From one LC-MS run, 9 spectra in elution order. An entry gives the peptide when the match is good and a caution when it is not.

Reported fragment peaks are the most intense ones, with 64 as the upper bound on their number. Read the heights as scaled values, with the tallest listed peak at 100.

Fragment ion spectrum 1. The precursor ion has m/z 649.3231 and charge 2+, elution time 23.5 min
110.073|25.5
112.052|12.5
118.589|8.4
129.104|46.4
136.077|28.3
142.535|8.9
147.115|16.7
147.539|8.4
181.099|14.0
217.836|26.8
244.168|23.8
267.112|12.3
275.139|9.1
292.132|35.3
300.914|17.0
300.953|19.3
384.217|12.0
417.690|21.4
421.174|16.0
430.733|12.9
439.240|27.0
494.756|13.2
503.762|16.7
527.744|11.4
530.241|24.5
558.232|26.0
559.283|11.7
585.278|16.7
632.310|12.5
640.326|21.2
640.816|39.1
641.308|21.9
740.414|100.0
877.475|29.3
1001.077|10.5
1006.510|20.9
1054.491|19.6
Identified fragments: none
Matches: no peptide assigned
Measured neutral mass: 1296.632 Da

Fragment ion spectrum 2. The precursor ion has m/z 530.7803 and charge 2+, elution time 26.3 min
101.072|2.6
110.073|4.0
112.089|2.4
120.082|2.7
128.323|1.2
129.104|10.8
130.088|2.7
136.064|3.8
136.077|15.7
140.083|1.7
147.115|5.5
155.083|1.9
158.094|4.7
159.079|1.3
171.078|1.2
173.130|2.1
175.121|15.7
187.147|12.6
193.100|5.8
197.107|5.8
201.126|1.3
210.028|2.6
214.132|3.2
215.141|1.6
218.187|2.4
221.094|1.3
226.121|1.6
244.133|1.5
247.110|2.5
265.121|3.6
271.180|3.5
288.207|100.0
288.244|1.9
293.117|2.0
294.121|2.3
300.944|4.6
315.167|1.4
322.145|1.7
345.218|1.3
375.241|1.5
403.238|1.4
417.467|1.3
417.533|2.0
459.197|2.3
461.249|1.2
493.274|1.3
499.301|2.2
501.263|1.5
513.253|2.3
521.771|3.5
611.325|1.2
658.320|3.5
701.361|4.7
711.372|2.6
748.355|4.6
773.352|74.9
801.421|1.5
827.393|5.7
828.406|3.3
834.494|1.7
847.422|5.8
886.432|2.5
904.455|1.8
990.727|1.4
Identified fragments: 175.12 [y1]; 288.21 [y2]; 403.24 [y3]; 748.36 [y6]; 847.42 [y7]; 214.13 [b2]; 658.32 [b6]; 773.35 [b7]; 886.43 [b8]; 158.09 [y1-NH3]; 271.18 [y2-NH3]; 197.11 [b2-NH3]; 521.77 [p-H2O++]; 112.09 [imm. R-NH3]
Matches:
- GRVSEEDLR [75%]
Measured neutral mass: 1059.546 Da

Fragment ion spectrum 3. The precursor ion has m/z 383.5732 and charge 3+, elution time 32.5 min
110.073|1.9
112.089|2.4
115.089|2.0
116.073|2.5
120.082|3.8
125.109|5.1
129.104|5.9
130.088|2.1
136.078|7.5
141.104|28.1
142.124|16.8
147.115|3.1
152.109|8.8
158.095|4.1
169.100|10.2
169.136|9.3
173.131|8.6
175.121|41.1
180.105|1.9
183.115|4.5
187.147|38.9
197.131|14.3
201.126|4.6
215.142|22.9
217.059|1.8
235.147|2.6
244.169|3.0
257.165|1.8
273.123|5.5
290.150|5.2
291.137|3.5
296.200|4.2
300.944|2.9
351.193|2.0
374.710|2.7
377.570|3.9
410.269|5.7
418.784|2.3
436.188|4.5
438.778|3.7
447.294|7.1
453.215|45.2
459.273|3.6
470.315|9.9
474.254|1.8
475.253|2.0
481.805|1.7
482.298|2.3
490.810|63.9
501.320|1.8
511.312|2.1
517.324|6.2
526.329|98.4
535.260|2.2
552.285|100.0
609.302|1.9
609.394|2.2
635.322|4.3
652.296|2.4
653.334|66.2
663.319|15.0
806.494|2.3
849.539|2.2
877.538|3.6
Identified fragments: none
Matches: no confident match
Measured neutral mass: 1147.698 Da

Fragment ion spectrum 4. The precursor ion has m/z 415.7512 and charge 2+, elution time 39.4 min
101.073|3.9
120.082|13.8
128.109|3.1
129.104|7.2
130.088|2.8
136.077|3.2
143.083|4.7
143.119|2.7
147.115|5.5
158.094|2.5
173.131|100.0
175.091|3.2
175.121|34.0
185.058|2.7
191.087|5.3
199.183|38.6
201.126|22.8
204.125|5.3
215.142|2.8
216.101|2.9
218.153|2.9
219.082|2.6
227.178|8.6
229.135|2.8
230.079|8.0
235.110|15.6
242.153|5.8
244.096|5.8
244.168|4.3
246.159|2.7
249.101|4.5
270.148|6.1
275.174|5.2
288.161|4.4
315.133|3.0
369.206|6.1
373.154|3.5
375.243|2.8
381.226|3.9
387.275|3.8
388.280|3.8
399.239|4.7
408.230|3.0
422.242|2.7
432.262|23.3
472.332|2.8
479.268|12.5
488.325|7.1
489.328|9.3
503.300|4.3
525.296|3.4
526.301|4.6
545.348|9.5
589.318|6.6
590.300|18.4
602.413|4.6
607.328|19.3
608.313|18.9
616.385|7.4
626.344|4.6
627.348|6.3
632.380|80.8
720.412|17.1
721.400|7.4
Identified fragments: none
Matches: not identified
Measured neutral mass: 829.488 Da

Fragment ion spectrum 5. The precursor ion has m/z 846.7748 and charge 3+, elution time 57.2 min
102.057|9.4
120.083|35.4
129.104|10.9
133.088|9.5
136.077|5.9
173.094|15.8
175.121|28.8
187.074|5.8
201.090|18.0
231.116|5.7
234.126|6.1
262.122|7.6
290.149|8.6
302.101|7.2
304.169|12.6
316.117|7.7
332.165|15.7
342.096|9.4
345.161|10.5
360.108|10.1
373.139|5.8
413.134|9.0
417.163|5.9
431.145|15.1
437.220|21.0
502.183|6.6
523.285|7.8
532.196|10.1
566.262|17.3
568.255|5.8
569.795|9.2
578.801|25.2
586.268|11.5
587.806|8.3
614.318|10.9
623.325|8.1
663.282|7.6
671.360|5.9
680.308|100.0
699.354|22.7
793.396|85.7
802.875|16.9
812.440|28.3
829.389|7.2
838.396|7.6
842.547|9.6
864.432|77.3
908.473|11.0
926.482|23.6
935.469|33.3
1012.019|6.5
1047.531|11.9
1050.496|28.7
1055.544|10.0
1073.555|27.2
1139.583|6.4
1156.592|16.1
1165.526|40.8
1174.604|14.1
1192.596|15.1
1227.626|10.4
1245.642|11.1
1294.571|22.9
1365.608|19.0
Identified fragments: none
Matches: no confident match
Measured neutral mass: 2537.303 Da

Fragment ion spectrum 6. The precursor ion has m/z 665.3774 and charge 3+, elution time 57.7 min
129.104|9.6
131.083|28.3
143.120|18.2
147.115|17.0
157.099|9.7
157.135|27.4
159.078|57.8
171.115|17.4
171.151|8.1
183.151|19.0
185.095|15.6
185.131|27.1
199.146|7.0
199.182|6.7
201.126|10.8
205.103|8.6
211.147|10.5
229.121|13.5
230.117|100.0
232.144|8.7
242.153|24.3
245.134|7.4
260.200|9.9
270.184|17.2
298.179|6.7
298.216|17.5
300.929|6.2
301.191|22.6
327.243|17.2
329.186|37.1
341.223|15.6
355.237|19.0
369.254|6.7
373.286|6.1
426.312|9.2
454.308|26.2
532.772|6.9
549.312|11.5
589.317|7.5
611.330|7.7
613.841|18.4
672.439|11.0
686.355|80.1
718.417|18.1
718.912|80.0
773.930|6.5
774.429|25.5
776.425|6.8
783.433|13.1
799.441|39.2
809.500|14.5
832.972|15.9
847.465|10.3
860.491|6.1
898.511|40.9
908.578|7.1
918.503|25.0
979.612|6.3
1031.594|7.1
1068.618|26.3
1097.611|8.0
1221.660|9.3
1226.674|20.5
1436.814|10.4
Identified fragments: none
Matches: not identified
Measured neutral mass: 1993.110 Da

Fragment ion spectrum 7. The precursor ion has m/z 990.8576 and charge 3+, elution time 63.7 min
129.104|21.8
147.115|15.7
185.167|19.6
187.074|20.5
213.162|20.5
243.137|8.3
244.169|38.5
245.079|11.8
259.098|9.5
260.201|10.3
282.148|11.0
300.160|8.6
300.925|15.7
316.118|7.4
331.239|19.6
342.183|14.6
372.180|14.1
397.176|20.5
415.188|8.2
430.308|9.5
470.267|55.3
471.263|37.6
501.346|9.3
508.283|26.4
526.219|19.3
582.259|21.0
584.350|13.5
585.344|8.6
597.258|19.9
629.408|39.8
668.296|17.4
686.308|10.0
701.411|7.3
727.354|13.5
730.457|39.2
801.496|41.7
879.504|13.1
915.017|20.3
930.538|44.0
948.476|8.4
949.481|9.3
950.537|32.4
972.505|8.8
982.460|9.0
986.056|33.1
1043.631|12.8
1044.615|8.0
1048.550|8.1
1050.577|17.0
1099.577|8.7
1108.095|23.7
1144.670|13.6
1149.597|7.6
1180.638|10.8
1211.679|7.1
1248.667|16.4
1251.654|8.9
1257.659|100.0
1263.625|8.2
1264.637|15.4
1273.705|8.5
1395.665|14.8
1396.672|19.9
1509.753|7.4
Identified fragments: none
Matches: not identified
Measured neutral mass: 2969.551 Da

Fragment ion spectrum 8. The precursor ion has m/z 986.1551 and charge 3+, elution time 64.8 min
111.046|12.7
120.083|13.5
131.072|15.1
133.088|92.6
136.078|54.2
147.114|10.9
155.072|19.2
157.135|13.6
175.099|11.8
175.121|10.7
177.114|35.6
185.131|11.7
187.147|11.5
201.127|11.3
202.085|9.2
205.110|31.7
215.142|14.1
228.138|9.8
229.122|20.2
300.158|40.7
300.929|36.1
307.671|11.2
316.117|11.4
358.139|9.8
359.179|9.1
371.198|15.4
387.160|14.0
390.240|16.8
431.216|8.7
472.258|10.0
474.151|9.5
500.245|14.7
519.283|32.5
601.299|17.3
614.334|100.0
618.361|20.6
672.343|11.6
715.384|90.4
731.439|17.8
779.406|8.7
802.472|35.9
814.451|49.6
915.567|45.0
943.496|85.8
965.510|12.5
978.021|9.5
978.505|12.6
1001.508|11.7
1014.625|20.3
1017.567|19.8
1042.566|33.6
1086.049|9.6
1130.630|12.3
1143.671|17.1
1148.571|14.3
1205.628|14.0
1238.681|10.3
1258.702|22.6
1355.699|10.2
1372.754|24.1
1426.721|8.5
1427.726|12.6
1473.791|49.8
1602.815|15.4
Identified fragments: none
Matches: unknown
Measured neutral mass: 2955.443 Da

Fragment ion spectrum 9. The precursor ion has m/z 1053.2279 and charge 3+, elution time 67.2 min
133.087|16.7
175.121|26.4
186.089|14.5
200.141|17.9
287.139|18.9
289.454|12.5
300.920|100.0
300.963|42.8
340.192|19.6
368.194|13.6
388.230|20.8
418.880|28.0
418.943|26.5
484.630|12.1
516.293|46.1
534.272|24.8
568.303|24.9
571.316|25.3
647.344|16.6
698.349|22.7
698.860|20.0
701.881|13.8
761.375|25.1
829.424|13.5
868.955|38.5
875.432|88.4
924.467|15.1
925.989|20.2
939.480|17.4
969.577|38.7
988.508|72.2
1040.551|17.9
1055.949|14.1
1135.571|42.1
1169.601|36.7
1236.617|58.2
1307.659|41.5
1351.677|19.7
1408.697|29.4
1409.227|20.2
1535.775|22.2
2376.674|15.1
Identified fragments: none
Matches: no reliable match
Measured neutral mass: 3156.662 Da

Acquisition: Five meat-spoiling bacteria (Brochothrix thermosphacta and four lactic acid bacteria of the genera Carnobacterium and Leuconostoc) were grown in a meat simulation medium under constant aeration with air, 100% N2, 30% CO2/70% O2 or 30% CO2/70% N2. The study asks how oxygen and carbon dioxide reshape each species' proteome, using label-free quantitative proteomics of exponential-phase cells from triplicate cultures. Sample conditions: material: bacterial cells; medium: meat simulation medium; time: exponential growth phase. Digestion protease: trypsin. Peptides were fragmented with HCD and the spectra were recorded on Q Exactive HF-X.